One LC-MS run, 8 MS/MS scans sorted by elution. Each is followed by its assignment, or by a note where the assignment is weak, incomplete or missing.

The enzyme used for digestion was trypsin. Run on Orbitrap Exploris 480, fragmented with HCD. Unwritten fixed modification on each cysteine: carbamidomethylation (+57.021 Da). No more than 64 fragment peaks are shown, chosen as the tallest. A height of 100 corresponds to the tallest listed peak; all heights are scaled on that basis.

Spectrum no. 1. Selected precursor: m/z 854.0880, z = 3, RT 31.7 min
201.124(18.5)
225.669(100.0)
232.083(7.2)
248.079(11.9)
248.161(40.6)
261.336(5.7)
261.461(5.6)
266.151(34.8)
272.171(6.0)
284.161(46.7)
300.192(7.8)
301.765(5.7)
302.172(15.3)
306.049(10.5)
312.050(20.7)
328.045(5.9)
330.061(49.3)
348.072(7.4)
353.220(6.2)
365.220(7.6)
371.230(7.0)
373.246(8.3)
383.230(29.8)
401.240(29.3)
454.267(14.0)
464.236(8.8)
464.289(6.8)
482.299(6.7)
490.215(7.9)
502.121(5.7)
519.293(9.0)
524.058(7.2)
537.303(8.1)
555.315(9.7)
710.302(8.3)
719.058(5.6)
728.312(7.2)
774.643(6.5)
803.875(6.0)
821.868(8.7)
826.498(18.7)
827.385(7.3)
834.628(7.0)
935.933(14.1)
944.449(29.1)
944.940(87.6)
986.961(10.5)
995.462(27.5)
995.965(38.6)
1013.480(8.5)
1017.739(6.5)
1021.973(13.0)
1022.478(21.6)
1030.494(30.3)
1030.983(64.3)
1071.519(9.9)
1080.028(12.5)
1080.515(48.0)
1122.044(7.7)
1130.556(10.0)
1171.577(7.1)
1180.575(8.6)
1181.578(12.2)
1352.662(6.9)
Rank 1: TPEQLTPEQRQLLEQM[Oxidation]QADMR as its M+2 isotope
Confidence: doubtful
Other contenders: TPEQLTPEQRQLLEQMQADM[Oxidation]R as its M+2 isotope (doubtful)
Explained peaks (best match): [(944.940, "y15 2+"), (995.462, "y16 2+"), (1180.575, "b10"), (935.933, "y15-H2O 2+"), (986.961, "y16-NH3 2+"), (1171.577, "y19-H2O 2+"), (995.965, "y16 2+ M+1"), (1181.578, "b10 M+1")]

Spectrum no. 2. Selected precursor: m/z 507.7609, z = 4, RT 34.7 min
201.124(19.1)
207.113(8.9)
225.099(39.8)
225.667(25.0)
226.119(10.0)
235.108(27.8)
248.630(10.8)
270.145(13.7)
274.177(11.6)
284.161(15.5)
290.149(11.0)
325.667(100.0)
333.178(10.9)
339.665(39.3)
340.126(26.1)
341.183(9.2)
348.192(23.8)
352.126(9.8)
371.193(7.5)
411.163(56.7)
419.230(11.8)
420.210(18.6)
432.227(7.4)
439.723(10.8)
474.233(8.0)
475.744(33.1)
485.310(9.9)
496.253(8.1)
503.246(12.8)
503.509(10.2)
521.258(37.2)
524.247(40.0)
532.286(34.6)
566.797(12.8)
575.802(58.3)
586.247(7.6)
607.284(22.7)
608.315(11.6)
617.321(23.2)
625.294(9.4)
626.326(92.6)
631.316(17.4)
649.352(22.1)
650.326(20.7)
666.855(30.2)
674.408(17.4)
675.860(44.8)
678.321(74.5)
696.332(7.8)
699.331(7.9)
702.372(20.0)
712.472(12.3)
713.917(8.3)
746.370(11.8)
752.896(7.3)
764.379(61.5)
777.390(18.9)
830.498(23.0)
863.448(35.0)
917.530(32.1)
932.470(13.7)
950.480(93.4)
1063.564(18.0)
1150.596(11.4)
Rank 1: SHDALTAVT[Dehydrated]SLSVDKTSGEK
Confidence: leaning
Explained peaks: [(333.178, "y3"), (420.210, "y4"), (521.258, "y5"), (649.352, "y6"), (764.379, "y7"), (863.448, "y8"), (432.227, "y8 2+"), (950.480, "y9"), (475.744, "y9 2+"), (1063.564, "y10"), (532.286, "y10 2+"), (1150.596, "y11"), (575.802, "y11 2+"), (617.321, "y12 2+"), (666.855, "y13 2+"), (702.372, "y14 2+"), (752.896, "y15 2+"), (225.099, "b2"), (340.126, "b3"), (411.163, "b4"), (524.247, "b5"), (625.294, "b6"), (696.332, "b7"), (439.723, "b9 2+"), (503.246, "y5-H2O"), (746.370, "y7-H2O"), (932.470, "y9-H2O"), (566.797, "y11-H2O 2+"), (608.315, "y12-H2O 2+"), (607.284, "b6-H2O"), (678.321, "b7-H2O"), (339.665, "b7-H2O 2+"), (777.390, "b8-H2O"), (474.233, "b10-H2O 2+"), (496.253, "a5"), (503.509, "p-NH3 4+"), (201.124, "SL internal"), (270.145, "VT[Dehydrated]S internal"), (284.161, "T[Dehydrated]SL internal"), (341.183, "AVT[Dehydrated]S internal"), (371.193, "T[Dehydrated]SLS internal")]

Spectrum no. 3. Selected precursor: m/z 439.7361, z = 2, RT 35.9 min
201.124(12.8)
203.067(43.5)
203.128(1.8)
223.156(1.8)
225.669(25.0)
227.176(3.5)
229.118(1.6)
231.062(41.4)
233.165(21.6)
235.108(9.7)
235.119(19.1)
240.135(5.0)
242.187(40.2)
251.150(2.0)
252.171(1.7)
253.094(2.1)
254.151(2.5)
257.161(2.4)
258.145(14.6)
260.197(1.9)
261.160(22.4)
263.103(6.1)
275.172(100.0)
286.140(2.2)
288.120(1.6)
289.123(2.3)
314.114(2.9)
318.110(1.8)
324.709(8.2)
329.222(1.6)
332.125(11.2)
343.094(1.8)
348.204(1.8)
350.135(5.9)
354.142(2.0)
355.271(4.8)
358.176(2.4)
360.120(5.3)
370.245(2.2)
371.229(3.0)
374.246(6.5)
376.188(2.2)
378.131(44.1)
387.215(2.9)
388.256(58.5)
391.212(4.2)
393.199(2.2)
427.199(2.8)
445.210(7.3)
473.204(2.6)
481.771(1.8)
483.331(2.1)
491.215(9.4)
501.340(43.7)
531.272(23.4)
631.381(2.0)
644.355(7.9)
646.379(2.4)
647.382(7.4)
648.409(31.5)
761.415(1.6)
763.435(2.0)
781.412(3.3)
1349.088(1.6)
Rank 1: DDFLIKQ
Confidence: confident
Formula: C40H63N9O13
Precursor error: +3.5 ppm
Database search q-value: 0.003
Explained peaks: [(275.172, "y2"), (388.256, "y3"), (501.340, "y4"), (648.409, "y5"), (324.709, "y5 2+"), (763.435, "y6"), (231.062, "b2"), (378.131, "b3"), (491.215, "b4"), (257.161, "y2-H2O"), (258.145, "y2-NH3"), (370.245, "y3-H2O"), (371.229, "y3-NH3"), (483.331, "y4-H2O"), (631.381, "y5-NH3"), (360.120, "b3-H2O"), (473.204, "b4-H2O"), (203.067, "a2"), (350.135, "a3"), (227.176, "LI internal"), (233.165, "FL-CO internal"), (235.108, "DF-CO internal"), (242.187, "IK internal"), (261.160, "FL internal"), (263.103, "DF internal"), (355.271, "LIK internal"), (374.246, "FLI internal"), (376.188, "DFL internal")]

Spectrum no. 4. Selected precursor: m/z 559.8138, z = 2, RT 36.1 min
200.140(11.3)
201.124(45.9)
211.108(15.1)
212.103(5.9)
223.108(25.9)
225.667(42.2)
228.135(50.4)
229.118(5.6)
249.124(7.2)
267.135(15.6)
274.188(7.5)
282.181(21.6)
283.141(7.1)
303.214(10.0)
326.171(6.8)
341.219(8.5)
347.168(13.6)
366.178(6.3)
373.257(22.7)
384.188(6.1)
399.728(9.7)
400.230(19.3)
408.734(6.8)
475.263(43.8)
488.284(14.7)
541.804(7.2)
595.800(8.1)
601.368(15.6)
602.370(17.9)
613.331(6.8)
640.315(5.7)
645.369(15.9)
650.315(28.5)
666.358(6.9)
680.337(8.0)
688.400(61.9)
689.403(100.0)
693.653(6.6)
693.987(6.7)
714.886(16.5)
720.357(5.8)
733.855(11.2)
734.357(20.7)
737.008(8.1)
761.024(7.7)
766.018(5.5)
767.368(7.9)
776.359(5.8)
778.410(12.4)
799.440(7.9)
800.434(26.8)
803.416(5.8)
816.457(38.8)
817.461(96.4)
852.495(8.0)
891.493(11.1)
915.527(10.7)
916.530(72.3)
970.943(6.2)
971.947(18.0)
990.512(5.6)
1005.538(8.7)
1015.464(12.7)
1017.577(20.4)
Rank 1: LNIKPGQTTF
Confidence: confident
Formula: C51H83N13O15
Precursor error: -0.1 ppm
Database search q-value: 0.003
Explained peaks: [(267.135, "y2"), (650.315, "y6"), (778.410, "y7"), (891.493, "y8"), (1005.538, "y9"), (228.135, "b2"), (341.219, "b3"), (852.495, "b8"), (249.124, "y2-H2O"), (211.108, "b2-NH3"), (200.140, "a2")]

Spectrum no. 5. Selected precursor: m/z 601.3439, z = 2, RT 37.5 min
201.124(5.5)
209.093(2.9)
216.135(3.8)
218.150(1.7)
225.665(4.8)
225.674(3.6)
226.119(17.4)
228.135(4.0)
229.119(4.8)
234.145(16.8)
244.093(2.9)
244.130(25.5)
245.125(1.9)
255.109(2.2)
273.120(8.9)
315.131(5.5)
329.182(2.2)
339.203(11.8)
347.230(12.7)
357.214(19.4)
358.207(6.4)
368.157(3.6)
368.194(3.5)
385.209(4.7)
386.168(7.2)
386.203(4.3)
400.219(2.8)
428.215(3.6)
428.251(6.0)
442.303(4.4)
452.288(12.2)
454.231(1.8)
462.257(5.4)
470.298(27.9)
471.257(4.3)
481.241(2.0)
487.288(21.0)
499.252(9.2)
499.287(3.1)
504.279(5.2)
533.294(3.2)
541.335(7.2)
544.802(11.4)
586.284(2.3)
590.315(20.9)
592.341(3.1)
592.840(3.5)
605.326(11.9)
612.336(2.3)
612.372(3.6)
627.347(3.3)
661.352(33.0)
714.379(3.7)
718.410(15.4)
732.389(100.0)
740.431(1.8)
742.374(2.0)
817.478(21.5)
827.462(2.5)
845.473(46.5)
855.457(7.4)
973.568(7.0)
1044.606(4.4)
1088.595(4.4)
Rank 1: IDKIAAGADISK
Confidence: confident
Formula: C52H92N14O18
Precursor error: +1.5 ppm
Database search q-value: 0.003
Explained peaks: [(234.145, "y2"), (347.230, "y3"), (462.257, "y4"), (533.294, "y5"), (590.315, "y6"), (661.352, "y7"), (732.389, "y8"), (845.473, "y9"), (973.568, "y10"), (487.288, "y10 2+"), (1088.595, "y11"), (544.802, "y11 2+"), (229.119, "b2"), (357.214, "b3"), (470.298, "b4"), (541.335, "b5"), (612.372, "b6"), (740.431, "b8"), (855.457, "b9"), (216.135, "y2-H2O"), (714.379, "y8-H2O"), (827.462, "y9-H2O"), (339.203, "b3-H2O"), (452.288, "b4-H2O"), (201.124, "a2"), (442.303, "a4"), (592.341, "p-H2O 2+"), (244.093, "GAD internal"), (244.130, "DK internal"), (315.131, "AGAD internal"), (428.251, "DKIA internal"), (592.840, "p-H2O 2+ M+1")]

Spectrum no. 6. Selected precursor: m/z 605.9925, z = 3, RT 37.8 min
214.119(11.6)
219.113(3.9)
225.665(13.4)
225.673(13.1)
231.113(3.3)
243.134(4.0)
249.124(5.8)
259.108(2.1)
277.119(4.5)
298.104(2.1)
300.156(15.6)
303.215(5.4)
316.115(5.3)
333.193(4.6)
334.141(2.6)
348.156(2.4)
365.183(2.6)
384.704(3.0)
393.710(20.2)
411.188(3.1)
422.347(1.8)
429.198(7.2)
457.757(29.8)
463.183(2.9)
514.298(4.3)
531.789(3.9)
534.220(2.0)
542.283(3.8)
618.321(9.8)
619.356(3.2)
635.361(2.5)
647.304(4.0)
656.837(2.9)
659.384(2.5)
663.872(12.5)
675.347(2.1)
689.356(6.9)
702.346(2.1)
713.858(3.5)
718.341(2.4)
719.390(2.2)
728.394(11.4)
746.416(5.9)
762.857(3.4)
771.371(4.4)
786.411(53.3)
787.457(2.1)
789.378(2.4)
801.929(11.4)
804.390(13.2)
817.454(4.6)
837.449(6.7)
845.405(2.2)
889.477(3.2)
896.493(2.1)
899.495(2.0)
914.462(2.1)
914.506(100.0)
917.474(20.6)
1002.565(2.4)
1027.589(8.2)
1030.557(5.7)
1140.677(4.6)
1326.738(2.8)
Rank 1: unidentified

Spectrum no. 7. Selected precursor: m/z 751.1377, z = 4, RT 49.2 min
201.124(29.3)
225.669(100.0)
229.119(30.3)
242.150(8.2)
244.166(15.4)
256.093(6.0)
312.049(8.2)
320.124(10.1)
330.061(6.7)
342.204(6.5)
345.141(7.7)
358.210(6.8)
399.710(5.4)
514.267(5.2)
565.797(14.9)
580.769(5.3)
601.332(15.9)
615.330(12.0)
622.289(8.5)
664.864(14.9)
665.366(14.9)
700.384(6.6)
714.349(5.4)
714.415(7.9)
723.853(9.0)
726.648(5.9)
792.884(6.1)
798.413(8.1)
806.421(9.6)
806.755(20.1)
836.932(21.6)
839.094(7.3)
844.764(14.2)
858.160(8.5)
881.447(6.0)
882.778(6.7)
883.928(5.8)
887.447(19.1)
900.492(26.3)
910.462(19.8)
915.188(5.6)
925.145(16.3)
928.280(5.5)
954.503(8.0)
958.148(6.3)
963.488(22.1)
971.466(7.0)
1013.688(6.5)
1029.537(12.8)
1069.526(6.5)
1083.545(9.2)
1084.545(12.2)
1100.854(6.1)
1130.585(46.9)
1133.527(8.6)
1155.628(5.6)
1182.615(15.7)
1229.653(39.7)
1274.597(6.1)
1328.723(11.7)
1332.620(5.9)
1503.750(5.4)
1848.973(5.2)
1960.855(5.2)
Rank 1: LDLQN[Deamidated]GRIDGVFGDTAVVTEWLKDNPK
Confidence: fairly confident
Formula: C133H209N35O44
Precursor error: +0.8 ppm
Explained peaks: [(244.166, "y2"), (358.210, "y3"), (601.332, "y5"), (714.415, "y6"), (900.492, "y7"), (1029.537, "y8"), (1130.585, "y9"), (565.797, "y9 2+"), (1229.653, "y10"), (615.330, "y10 2+"), (1328.723, "y11"), (664.864, "y11 2+"), (700.384, "y12 2+"), (836.932, "y15 2+"), (910.462, "y16 2+"), (806.421, "y22 3+"), (844.764, "y23 3+"), (887.447, "y24 3+"), (925.145, "y25 3+"), (963.488, "y26 3+"), (229.119, "b2"), (342.204, "b3"), (798.413, "b7"), (399.710, "b7 2+"), (1083.545, "b10"), (1182.615, "b11"), (792.884, "b15-H2O 2+"), (201.124, "a2"), (242.150, "LQ internal"), (320.124, "FGD internal"), (345.141, "GDTA internal"), (665.366, "y11 2+ M+1"), (806.755, "y22 3+ M+1"), (1084.545, "b10 M+1")]

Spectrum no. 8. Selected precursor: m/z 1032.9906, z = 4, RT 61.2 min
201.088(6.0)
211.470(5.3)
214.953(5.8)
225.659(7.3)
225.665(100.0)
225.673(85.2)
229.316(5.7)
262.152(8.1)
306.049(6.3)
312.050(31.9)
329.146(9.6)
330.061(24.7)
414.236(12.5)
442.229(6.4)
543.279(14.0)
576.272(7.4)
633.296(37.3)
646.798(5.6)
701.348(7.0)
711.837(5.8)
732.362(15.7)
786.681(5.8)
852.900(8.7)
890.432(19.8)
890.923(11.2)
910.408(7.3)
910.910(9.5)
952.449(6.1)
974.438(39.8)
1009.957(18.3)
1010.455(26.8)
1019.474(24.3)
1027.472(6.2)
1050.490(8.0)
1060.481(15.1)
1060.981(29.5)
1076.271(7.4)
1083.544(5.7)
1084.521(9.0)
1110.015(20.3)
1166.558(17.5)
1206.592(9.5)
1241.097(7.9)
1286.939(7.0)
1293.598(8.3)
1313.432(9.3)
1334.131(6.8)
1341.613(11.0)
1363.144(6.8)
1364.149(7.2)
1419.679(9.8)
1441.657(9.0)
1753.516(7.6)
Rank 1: unidentified